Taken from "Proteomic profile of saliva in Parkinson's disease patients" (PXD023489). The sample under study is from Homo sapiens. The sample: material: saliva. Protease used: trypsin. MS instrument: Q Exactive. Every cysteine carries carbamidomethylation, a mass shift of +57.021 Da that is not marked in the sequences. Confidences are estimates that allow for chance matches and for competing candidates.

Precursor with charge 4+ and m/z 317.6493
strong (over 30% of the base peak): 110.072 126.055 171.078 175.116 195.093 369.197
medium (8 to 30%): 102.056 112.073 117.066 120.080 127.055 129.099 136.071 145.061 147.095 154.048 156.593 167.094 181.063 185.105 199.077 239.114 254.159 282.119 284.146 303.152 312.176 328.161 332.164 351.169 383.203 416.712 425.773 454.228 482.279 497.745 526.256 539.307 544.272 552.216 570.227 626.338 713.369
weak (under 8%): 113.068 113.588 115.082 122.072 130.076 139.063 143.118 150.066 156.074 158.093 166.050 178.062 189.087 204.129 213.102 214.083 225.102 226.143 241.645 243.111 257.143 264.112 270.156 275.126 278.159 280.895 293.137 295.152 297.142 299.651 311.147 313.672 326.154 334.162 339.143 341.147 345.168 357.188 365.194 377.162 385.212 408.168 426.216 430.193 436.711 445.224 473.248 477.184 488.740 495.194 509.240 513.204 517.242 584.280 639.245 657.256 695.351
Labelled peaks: y1+ +R (175.12), y2+ +H (312.18), y2++ (156.59), y3+ +G (369.20), y3++ (185.11), y4+ +L (482.28), y4++ (241.65), y5+ +G (539.31), y5++ (270.16), y6+ +S (626.34), y6++ (313.67), y7+ +S (713.37), y7++ (357.19), y8+++ +H (284.15), y9++ +G (454.23), y9+++ (303.15), y10++ +S (497.75), y10+++ (332.16), y11++ +G (526.26), y11+++ (351.17), y1-NH3+ (158.09), y2-NH3+ (295.15), y7-H2O+ (695.35), y8-H2O++ (416.71), y9-H2O++ (445.22), y10-H2O++ (488.74), y11-H2O++ (517.24), a1+ (102.06), a2+ (189.09), int(SG-CO) (117.07), int(SG) (145.06), int(SGH) (282.12), int(GSGH) (339.14), int(GLGH) (365.19), H immonium (110.07)
Sequence: ESGSGHSSGLGHR 99%
PTMs: none | Chemical formula: C49H78N20O20 | Calculated monoisotopic mass: 1266.5701 Da | Precursor mass error: -1.6 ppm | Cleavages seen: 11 of 12 | Protein: Hornerin (HRNR, Q86YZ3) | Taxon: Homo sapiens | Observed mass: 1266.568 Da | Peptide ends: one end was not made by the enzyme | Order not shown by the fragments: E1-S2